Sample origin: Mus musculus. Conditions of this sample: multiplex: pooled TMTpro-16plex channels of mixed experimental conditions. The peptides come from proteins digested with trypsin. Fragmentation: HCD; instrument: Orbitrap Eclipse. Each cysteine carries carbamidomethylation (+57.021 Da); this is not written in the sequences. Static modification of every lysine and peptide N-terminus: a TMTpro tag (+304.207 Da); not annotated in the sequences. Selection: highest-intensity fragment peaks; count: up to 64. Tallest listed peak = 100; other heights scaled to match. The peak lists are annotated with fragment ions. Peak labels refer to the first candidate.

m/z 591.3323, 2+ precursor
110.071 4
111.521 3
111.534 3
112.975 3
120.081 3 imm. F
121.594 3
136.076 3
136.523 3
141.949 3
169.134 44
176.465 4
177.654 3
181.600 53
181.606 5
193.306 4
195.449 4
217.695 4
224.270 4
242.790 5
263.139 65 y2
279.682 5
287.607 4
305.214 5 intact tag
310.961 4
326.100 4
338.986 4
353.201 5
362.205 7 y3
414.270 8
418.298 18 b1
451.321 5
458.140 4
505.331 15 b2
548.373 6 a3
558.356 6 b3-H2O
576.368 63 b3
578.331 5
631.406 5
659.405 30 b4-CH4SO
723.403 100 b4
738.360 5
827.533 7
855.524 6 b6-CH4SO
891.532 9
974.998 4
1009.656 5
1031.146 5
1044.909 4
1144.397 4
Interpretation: LSAM[+15.9949]PVPF
Chance of being right: 99%
Monoisotopic mass: 1180.6487 Da | Precursor mass error: +1.2 ppm | Intensity explained: 56% | Protein match: High mobility group nucleosome-binding domain-containing protein 5 (Hmgn5, Q9JL35) | Protein positions: 21-28 | Protein's organism: Mus musculus | Neutral mass: 1180.650 Da | Peptide ends: one end was not made by the enzyme | Order not fixed by the main ion series: P7-F8